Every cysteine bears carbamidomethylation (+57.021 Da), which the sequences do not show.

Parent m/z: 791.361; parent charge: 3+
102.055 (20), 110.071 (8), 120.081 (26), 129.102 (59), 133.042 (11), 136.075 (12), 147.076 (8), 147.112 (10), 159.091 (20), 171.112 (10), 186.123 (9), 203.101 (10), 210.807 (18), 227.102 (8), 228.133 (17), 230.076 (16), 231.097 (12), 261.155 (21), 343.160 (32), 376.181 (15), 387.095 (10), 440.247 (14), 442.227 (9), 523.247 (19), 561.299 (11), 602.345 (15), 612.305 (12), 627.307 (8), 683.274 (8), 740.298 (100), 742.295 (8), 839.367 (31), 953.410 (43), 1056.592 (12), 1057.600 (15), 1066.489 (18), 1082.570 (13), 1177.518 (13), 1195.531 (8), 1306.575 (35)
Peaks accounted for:
147.112: y1 +K
261.155: y2 +N
376.181: y3 +D
523.247: y4 +F
683.274: y5 +C
740.298: y6 +G
839.367: y7 +V
953.410: y8 +N
1066.489: y9 +I
1195.531: y10 +E
561.299: b5
1177.518: b11
1306.575: b12 +E
129.102: y1-H2O
171.112: int GL
228.133: int IN
230.076: int DN
102.055: imm E
120.081: imm F
133.042: imm C(cam)
First choice: LKDFGLDDSGEEINVGCFDNK (prob. 0.99)
Modified residues: only the fixed ones; Theoretical neutral mass: 2371.0638 Da; Bond coverage: 11 of 20; Stretches of unproven order: L1-G5, L6-E11

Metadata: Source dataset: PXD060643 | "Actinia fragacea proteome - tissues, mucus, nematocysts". The sample derives from Actinia fragacea. Recorded for this sample: extract: SDT buffer protein extract, trypsin digest. Enzyme: trypsin. These spectra were measured on Q Exactive HF.